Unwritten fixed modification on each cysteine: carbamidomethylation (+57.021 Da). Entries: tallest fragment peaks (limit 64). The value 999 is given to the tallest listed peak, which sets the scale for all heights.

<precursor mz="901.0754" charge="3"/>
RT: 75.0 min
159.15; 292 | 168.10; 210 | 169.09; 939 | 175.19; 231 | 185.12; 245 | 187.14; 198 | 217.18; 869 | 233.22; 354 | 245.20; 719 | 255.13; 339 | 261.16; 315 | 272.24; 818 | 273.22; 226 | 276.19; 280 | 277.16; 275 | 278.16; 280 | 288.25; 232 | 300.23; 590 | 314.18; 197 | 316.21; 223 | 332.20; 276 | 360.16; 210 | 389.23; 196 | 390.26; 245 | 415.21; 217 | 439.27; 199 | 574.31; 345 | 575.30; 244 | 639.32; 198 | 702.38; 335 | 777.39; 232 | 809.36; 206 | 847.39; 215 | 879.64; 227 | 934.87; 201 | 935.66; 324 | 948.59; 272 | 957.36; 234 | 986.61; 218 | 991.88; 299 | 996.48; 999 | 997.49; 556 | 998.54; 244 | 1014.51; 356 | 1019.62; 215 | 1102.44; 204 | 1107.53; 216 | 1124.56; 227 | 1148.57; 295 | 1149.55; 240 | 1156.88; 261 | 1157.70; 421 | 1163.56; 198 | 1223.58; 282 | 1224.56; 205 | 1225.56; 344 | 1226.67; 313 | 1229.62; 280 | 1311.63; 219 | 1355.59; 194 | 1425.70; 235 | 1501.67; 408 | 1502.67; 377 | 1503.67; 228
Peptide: LMAGQEDSNGCINYEAFVKHIMSS
Posterior probability: 0.90
Alternative assignments: none
Chemical formula: C114H177N31O39S3
Monoisotopic mass: 2700.1982 Da
Matched intensity: 26%
Bond coverage: 11 of 23
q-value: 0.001
Species: Homo sapiens
Order not fixed by the main ion series: L1-M2, G4-S8, N9-C11, F17-V18, H20-S24
Ion assignments: y2-H2O = 175.19; a2 = 217.18; b2 = 245.20; a3 = 288.25; b3 = 316.21; y5 = 574.31; y6 = 702.38; b14++ or y20+++ = 777.39; y16++ = 935.66; y8 = 948.59; y9 = 1019.62; y10 = 1148.57; y10 13C = 1149.55; b11 = 1163.56; y11 = 1311.63; y12 = 1425.70

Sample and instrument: The sample analysed here came from Homo sapiens. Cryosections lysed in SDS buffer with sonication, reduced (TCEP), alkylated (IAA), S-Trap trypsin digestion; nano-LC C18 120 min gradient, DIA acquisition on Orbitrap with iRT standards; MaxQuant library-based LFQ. For digestion, trypsin was used. Fragmentation was carried out by HCD, with Orbitrap Fusion Lumos as the instrument. The fragment scans are low resolution (about ±0.5 m/z).